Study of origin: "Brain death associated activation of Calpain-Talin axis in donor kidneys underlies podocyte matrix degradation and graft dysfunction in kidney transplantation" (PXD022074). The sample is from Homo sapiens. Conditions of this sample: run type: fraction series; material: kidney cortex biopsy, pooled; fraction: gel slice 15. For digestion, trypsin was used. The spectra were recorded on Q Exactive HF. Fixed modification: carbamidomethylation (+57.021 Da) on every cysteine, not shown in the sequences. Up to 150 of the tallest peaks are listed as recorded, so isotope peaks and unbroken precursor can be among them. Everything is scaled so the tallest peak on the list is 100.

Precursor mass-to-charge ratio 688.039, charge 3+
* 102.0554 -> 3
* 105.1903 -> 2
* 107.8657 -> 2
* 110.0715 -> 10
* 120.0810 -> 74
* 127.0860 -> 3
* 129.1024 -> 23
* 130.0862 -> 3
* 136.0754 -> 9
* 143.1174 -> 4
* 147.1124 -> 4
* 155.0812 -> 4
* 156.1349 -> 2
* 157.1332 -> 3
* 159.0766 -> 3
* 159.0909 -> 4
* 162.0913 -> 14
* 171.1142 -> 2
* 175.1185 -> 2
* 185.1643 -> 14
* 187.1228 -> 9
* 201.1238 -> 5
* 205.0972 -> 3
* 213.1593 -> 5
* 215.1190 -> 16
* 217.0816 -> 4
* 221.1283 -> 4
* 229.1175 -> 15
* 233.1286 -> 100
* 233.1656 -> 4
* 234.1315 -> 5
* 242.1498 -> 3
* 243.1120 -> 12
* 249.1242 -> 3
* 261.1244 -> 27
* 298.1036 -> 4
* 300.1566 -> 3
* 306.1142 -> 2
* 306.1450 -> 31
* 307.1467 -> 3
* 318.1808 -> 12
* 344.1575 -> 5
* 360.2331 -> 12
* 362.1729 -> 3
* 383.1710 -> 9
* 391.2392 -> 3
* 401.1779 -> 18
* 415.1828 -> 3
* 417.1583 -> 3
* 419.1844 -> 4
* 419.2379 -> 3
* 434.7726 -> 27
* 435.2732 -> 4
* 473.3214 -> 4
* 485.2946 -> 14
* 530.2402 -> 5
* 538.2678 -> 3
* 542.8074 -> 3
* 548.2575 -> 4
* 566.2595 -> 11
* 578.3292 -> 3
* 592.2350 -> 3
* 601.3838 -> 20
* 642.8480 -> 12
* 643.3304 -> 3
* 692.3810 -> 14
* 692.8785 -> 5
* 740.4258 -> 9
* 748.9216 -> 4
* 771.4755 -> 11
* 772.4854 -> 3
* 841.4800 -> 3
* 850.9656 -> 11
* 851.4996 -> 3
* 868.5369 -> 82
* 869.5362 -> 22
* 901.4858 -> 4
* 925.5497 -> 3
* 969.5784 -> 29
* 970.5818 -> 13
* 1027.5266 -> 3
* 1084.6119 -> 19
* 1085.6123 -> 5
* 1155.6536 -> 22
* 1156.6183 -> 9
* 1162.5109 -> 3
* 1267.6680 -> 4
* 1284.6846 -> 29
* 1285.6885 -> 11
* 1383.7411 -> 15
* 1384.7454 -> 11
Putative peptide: (ac)-AFTGFIVEADTPGIQIGRK [probable, 85%]
Modified residues: acetylation on the N-terminus
Theoretical neutral mass: 2061.0895 Da
Share of listed intensity explained: 86%
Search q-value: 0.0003
Source protein: Medium-chain specific acyl-CoA dehydrogenase, mitochondrial (ACADM, P11310)
Location: 218-236
Organism: Homo sapiens
Observed mass: 2061.095 Da
Order not shown by the fragments: A1-F2, G13-I14, G17-R18
Peaks accounted for: 102.0554 = immonium E, 120.0810 = immonium F, 127.0860 = internal-PG-CO, 129.1024 = y1-H2O, 130.0862 = y1-NH3, 143.1174 = internal-GI-CO, 147.1124 = y1, 155.0812 = internal-PG, 159.0766 = internal-TG, 171.1142 = internal-GI, 185.1643 = internal-IV-CO, 201.1238 = internal-VE-CO, 205.0972 = internal-GF, 213.1593 = internal-IV, 217.0816 = internal-DT, 221.1283 = internal-FT-CO, 229.1175 = internal-VE, 233.1286 = a2, 234.1315 = a2 13C, 242.1498 = internal-IQ, 243.1120 = b2-H2O, 249.1242 = internal-FT, 261.1244 = b2, 300.1566 = internal-VEA, 306.1450 = internal-FTG, 307.1467 = internal-FTG 13C, 318.1808 = internal-GFI, 344.1575 = b3-H2O, 360.2331 = y3, 362.1729 = b3, 401.1779 = b4-H2O, 415.1828 = internal-VEAD, 417.1583 = internal-EADT, 419.1844 = b4, 434.7726 = y8 2+, 435.2732 = y8 2+ 13C, 473.3214 = y4, 485.2946 = y9 2+, 538.2678 = a5, 542.8074 = y10 2+, 548.2575 = b5-H2O, 566.2595 = b5, 578.3292 = y11 2+, 601.3838 = y5, 642.8480 = y12 2+, 692.3810 = y13 2+, 692.8785 = y13 2+ 13C, 740.4258 = y14-NH3 2+, 748.9216 = y14 2+, 771.4755 = y7, 772.4854 = y7 13C, 850.9656 = y16 2+, 851.4996 = y8-NH3, 868.5369 = y8, 869.5362 = y8 13C, 901.4858 = y17 2+, 969.5784 = y9, 970.5818 = y9 13C, 1084.6119 = y10, 1085.6123 = y10 13C, 1155.6536 = y11, 1267.6680 = y12-NH3, 1284.6846 = y12, 1285.6885 = y12 13C, 1383.7411 = y13, 1384.7454 = y13 13C